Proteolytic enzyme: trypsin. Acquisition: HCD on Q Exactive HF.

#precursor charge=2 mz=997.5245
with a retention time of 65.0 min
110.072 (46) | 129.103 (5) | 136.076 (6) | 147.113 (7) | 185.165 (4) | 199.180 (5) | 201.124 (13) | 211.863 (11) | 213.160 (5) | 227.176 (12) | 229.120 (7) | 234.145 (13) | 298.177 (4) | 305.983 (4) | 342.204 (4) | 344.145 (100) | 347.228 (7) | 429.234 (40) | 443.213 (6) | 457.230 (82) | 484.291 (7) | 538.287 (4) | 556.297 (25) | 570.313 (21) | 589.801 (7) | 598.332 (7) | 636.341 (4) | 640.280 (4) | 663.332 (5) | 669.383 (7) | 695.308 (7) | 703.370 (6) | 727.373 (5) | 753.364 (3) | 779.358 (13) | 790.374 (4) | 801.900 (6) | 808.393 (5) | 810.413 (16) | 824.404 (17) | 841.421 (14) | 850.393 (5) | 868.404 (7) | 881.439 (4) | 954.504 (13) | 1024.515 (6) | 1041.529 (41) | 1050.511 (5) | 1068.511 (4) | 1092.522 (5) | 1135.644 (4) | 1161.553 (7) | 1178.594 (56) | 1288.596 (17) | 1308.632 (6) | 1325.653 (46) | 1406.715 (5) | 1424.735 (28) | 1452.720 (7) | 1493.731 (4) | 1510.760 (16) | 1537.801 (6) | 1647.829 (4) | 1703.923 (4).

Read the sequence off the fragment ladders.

The neutral mass is 1993.034 Da for the 2+ precursor at m/z 997.5245.

y ladder, read from the C-terminal end, beginning with water plus a proton (19.018):
y1 147.113: +128.095 = K
y2 234.145: +87.032 = S
y3 347.228: +113.083 = L/I
y4 484.291: +137.063 = H
y5 598.332: +114.041 = N
y6 727.373: +129.041 = E
y7 841.421: +114.048 = N
y8 954.504: +113.083 = L/I
y9 1041.529: +87.025 = S
y10 1178.594: +137.065 = H
y11 1325.653: +147.059 = F
y12 1424.735: +99.082 = V
y13 1537.801: +113.066 = L/I
MH+ - last y ion: 456.24 = a gap, not read here

The b series is read from the N-terminus and starts from a proton (1.007):
b2 229.120: +228.113 = a mass that would fit D + L/I, or E + V, or M + P
b3 344.145: +115.025 = D
b4 457.230: +113.085 = L/I
b5 570.313: +113.083 = L/I
b6 669.383: +99.070 = V
b ion 1510.760: +841.377 = a gap, not read here
b ion 1647.829: +137.069 = H
Last b ion to whole peptide (MH+, less water): 328.20 = a gap, not read here

The steps fix <228.113>DLLVFHSLNENHLSK, where a mass stands for residues that they leave open. L stands for leucine or isoleucine, which have the same mass.

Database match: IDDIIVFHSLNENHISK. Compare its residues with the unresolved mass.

ID accounts for the 228.113 gap (calc. 228.111).
Calculated mass 1993.027 Da; observed 1993.034 Da.

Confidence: very strong, 99%
Matched peaks:
* 110.072 = imm. H
* 129.103 = y1-H2O
* 147.113 = y1
* 185.165 = internal IV-CO
* 199.180 = internal II-CO
* 201.124 = a2
* 213.160 = internal IV
* 227.176 = internal II
* 229.120 = b2
* 234.145 = y2
* 342.204 = internal DII
* 344.145 = b3
* 347.228 = y3
* 429.234 = a4
* 457.230 = b4
* 484.291 = y4
* 570.313 = b5
* 589.801 = y10(2+)
* 598.332 = y5
* 663.332 = y11(2+)
* 669.383 = b6
* 727.373 = y6
* 824.404 = b14(2+)
* 841.421 = y7
* 954.504 = y8
* 1024.515 = y9-NH3
* 1041.529 = y9
* 1161.553 = y10-NH3
* 1178.594 = y10
* 1308.632 = y11-NH3
* 1325.653 = y11
* 1406.715 = y12-H2O
* 1424.735 = y12
* 1493.731 = b13-NH3
* 1510.760 = b13
* 1537.801 = y13
* 1647.829 = b14